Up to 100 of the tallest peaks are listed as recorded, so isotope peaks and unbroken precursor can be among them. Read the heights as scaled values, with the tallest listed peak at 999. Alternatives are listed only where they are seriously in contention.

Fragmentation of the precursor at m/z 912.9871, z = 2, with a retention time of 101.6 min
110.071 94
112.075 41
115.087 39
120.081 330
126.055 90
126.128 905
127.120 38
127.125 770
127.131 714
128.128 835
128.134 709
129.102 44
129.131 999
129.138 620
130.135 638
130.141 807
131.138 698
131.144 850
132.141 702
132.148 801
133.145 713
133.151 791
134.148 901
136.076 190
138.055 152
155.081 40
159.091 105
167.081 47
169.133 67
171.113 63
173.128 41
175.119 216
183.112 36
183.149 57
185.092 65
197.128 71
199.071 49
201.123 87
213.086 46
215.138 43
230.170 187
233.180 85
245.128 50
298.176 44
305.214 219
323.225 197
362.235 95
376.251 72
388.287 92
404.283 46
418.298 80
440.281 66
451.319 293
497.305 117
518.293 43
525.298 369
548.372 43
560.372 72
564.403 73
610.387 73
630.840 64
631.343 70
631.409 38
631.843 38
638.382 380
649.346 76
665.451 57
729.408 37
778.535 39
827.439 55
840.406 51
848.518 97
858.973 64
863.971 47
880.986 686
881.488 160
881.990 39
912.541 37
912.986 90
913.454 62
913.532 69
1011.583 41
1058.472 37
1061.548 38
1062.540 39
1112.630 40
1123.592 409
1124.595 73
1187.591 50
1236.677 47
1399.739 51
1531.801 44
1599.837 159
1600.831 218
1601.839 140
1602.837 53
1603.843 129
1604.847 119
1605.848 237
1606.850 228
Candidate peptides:
  [TMTpro]-GYIPIYTPFFM[Oxidation]R 0.99
PTMs: a TMTpro tag on the N-terminus and oxidation on M11
Molecular formula: C83[13C]7H130N16[15N]2O20S
Calculated mass: 1823.9605 Da
Share of listed intensity explained: 77%
Backbone bonds with an ion: 7 of 11
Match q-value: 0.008
Protein's organism: Homo sapiens
Precursor neutral mass: 1823.960 Da
Fragment matches: reporter = 129.131, reporter = 126.128, reporter = 134.148, reporter = 131.144, reporter = 128.128, reporter = 130.141, reporter = 132.148, reporter = 133.151, reporter = 127.125, reporter = 127.131, reporter = 133.145, reporter = 128.134, reporter = 132.141, reporter = 131.138, precursor-64^2 = 880.986, reporter = 130.135, reporter = 129.138, y9-64 = 1123.592, b3 = 638.382, b2 = 525.298, imm F = 120.081, tag ion = 305.214, y1 = 175.119, imm Y = 136.076, precursor-64^2+i = 881.488, a2 = 497.305, b5 = 848.518, b1 = 362.235, precursor^2 = 912.986, y5-64 = 649.346, y9-64+i = 1124.595, a3 = 610.387, y7-64 = 913.454, y11-64 = 1399.739, y9 = 1187.591, y10-64 = 1236.677, b6 = 1011.583, b7 = 1112.630, precursor-64^2+2i = 881.990, reporter = 127.120

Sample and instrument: Sampled organism(s): Homo sapiens. Cleavage enzyme: trypsin. Tandem mass spectra were obtained on Orbitrap Exploris 480 by means of HCD fragmentation.